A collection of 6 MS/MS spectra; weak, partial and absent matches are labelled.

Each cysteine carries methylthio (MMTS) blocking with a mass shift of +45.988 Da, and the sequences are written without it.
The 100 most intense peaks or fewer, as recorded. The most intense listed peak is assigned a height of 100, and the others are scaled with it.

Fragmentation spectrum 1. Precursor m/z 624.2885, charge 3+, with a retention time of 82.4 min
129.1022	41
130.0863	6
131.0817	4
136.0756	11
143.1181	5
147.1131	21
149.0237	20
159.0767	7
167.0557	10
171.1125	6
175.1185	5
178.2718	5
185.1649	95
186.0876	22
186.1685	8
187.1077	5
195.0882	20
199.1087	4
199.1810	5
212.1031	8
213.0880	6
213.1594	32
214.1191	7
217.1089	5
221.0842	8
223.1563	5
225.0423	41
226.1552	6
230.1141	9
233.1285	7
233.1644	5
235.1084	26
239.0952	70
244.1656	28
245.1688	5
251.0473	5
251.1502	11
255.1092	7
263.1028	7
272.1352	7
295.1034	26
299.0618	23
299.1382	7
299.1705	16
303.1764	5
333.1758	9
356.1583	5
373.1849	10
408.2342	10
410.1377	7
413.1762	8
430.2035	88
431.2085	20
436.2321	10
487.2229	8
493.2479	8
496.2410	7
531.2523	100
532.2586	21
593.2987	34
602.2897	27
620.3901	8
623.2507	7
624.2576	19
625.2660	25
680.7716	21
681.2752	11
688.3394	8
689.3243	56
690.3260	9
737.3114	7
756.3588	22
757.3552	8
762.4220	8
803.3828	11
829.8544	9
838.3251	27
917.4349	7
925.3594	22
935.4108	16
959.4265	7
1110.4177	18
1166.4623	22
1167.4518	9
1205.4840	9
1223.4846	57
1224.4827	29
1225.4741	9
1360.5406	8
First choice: VLGQLHGGPSSCSATGTN(-nh3)R, moderate
Assignments: 531.2523 y5 | 185.1649 a2 | 430.2035 y4 | 1223.4846 y13 | 689.3243 y7 | 213.1594 b2 | 1224.4827 y13 isotope | 602.2897 y6 | 838.3251 y8 | 186.0876 internal-GQ | 1166.4623 y12 | 925.3594 y9 | 532.2586 y5 isotope | 680.7716 y14++ | 195.0882 internal-HG | 431.2085 y4 isotope | 299.1705 internal-LGQ | 681.2752 y14++ isotope | 251.1502 internal-LH | 373.1849 y3 | 436.2321 internal-GQLH | 1205.4840 y13-H2O | 230.1141 internal-ATG | 829.8544 y17++ | 690.3260 y7 isotope | 762.4220 b8 | 413.1762 y4-NH3 | 186.1685 a2 isotope | 1360.5406 y14 | 212.1031 internal-GGP | 737.3114 y15++ | 272.1352 y2 | 159.0767 internal-SA | 255.1092 y2-NH3 | 171.1125 internal-LG | 356.1583 y3-NH3 | 175.1185 y1 | 143.1181 internal-LG-CO | 223.1563 internal-LH-CO | 131.0817 internal-SA-CO

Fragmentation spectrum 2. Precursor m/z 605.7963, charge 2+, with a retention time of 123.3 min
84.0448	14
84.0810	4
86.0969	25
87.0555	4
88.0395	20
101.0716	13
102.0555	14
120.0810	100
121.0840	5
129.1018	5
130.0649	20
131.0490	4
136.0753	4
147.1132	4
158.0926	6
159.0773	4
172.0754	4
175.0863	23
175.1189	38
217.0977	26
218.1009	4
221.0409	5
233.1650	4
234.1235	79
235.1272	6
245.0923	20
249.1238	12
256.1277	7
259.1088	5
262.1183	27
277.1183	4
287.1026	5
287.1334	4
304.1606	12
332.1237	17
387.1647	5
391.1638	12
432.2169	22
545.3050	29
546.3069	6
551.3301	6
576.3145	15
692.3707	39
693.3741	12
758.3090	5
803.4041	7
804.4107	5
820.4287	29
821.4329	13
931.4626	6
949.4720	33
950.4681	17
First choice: NFEQFLQER, very high
Modifications: none
Elemental formula: C54H79N15O17
Error: +0.2 ppm
Share of listed intensity explained: 76%
Assignments: 120.0810 Imm-F | 234.1235 a2 | 692.3707 y5 | 175.1189 y1 | 949.4720 y7 | 545.3050 y4 | 820.4287 y6 | 262.1183 b2 | 86.0969 Imm-L/I | 432.2169 y3 | 245.0923 b2-NH3 | 950.4681 y7 isotope | 102.0555 Imm-E | 84.0448 Imm-E-H2O | 101.0716 Imm-Q | 821.4329 y6 isotope | 693.3741 y5 isotope | 391.1638 b3 | 304.1606 y2 | 249.1238 internal-FE-CO | 803.4041 y6-NH3 | 931.4626 y7-H2O | 158.0926 y1-NH3 | 546.3069 y4 isotope | 235.1272 a2 isotope | 259.1088 internal-FE-H2O | 804.4107 y6-NH3 isotope | 121.0840 Imm-F isotope | 287.1334 y2-NH3 | 277.1183 internal-FE | 87.0555 a1

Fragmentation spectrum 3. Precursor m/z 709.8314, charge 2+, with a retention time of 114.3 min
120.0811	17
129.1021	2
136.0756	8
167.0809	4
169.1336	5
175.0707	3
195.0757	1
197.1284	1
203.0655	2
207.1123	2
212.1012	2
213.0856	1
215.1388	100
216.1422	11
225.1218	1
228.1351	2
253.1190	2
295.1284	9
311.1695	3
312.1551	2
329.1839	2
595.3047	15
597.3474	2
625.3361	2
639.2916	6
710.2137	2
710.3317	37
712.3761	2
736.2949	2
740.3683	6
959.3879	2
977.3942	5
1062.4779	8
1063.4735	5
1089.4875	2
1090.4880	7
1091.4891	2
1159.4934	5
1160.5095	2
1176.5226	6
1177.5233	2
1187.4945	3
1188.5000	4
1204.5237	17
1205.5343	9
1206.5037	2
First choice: DSFDDRGPSLNPV, high
Modifications: none
Elemental formula: C60H91N17O23
Error: +0.6 ppm
Share of listed intensity explained: 59%
Assignments: 215.1388 y2 | 120.0811 Imm-F | 1204.5237 b11 | 216.1422 y2 isotope | 1205.5343 b11 isotope | 1090.4880 b10 | 1176.5226 a11 | 977.3942 b9 | 175.0707 a2 | 311.1695 y3-H2O | 1187.4945 b11-NH3 | 203.0655 b2 | 312.1551 y3-NH3 | 329.1839 y3 | 1177.5233 a11 isotope | 1091.4891 b10 isotope | 959.3879 b9-H2O | 212.1012 internal-NP | 736.2949 b6 | 228.1351 internal-LN | 197.1284 y2-H2O

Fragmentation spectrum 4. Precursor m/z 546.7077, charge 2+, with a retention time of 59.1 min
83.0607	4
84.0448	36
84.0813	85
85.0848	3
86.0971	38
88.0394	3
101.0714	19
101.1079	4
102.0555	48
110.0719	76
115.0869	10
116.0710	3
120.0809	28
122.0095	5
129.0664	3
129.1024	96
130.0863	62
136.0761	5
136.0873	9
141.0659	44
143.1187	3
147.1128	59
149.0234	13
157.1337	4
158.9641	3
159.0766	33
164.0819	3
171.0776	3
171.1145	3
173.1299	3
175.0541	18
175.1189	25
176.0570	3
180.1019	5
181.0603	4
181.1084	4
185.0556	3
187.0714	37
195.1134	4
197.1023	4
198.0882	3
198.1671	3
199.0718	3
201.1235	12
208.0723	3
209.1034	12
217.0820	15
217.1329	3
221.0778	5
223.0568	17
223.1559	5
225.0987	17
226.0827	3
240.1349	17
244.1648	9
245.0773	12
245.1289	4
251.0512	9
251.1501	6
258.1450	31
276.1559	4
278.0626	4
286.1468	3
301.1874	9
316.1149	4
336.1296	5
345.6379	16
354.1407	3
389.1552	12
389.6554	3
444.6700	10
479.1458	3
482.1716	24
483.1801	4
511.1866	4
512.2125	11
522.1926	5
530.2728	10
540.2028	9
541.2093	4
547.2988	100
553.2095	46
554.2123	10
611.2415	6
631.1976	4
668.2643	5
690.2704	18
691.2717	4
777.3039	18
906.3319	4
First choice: ADESHAGCEK, very high
Modifications: only the fixed ones
Elemental formula: C41H65N13O18S2
Error: -0.3 ppm
Share of listed intensity explained: 59%
Assignments: 129.1024 y1-H2O | 84.0813 Imm-K-NH3 | 110.0719 Imm-H | 130.0863 y1-NH3 | 147.1128 y1 | 102.0555 Imm-E | 553.2095 y5 | 187.0714 b2 | 84.0448 Imm-E-H2O | 159.0766 a2 | 258.1450 y2-H2O | 482.1716 y4 | 690.2704 y6 | 777.3039 y7 | 345.6379 y6++ | 389.1552 y7++ | 512.2125 a5 | 554.2123 y5 isotope | 444.6700 y8-H2O++ | 540.2028 b5 | 611.2415 b6 | 668.2643 b7 | 336.1296 internal-ESH-H2O | 522.1926 b5-H2O | 276.1559 y2 | 278.0626 internal-AGC | 316.1149 b3 | 101.1079 Imm-K | 511.1866 y9++ | 906.3319 y8 | 541.2093 b5 isotope | 691.2717 y6 isotope | 389.6554 y7++ isotope | 354.1407 internal-ESH | 88.0394 Imm-D | 85.0848 Imm-K-NH3 isotope

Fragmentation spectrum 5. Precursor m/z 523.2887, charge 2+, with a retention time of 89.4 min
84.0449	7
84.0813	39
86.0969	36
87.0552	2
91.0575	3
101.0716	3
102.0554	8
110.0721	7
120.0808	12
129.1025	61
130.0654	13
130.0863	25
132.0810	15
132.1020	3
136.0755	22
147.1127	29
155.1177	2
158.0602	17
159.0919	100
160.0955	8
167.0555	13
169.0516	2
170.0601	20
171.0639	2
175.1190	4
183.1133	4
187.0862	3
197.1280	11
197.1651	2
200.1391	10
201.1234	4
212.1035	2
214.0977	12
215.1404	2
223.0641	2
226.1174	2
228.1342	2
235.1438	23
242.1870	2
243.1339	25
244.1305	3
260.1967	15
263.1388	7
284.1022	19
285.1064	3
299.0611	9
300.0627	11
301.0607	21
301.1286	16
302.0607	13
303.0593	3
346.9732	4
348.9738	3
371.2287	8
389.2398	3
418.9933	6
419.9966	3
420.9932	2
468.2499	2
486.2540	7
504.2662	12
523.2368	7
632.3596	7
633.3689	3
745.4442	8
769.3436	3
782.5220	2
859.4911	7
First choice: WNIKDELK, very high
Modifications: none
Elemental formula: C48H76N12O14
Error: +2.3 ppm
Share of listed intensity explained: 61%
Assignments: 159.0919 Imm-W | 129.1025 y1-H2O | 84.0813 Imm-K-NH3 | 86.0969 Imm-L/I | 147.1127 y1 | 130.0863 y1-NH3 | 243.1339 internal-EL | 284.1022 b2-NH3 | 301.1286 b2 | 260.1967 y2 | 504.2662 y4 | 200.1391 internal-NI-CO | 160.0955 Imm-W isotope | 102.0554 Imm-E | 745.4442 y6 | 371.2287 y3-H2O | 632.3596 y5 | 84.0449 Imm-E-H2O | 486.2540 y4-H2O | 859.4911 y7 | 769.3436 b6-NH3 | 389.2398 y3 | 633.3689 y5 isotope | 244.1305 internal-KD | 285.1064 b2-NH3 isotope | 215.1404 internal-EL-CO | 87.0552 Imm-N | 228.1342 internal-NI | 242.1870 y2-H2O

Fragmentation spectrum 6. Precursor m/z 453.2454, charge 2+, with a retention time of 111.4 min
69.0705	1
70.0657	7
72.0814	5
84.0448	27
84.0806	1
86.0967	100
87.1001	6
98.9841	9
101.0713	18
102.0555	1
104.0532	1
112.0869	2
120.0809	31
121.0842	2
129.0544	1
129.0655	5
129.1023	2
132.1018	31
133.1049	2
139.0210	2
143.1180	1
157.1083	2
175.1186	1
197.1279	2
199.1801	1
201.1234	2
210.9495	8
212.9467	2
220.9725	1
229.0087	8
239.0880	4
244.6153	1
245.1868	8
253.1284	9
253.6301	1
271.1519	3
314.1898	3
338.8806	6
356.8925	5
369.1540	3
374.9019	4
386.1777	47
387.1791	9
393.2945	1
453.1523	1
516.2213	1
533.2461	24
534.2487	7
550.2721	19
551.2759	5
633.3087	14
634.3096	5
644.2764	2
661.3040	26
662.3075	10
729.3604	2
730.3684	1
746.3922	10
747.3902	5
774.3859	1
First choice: RNDFQLI, high
Modifications: none
Elemental formula: C40H64N12O12
Error: -0.5 ppm
Share of listed intensity explained: 76%
Assignments: 86.0967 Imm-L/I | 386.1777 b3 | 132.1018 y1 | 120.0809 Imm-F | 84.0448 Imm-Q-NH3 | 661.3040 b5 | 533.2461 b4 | 101.0713 Imm-Q | 633.3087 a5 | 662.3075 b5 isotope | 746.3922 a6 | 387.1791 b3 isotope | 245.1868 y2 | 534.2487 b4 isotope | 87.1001 Imm-L/I isotope | 634.3096 a5 isotope | 747.3902 a6 isotope | 271.1519 b2 | 369.1540 b3-NH3 | 133.1049 y1 isotope | 644.2764 b5-NH3 | 121.0842 Imm-F isotope | 112.0869 Imm-R-NH3 | 516.2213 b4-NH3 | 774.3859 b6

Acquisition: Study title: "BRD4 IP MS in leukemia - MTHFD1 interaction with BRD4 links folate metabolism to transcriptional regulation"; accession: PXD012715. The sample derives from Homo sapiens. Sample conditions: material: nuclear extract of leukemia cells; treatment: anti-BRD4 pull-down; extract: BRD4 immunopurification, on-bead digest. Protein digestion was performed with trypsin. Fragmentation was carried out by HCD, with Q Exactive as the instrument.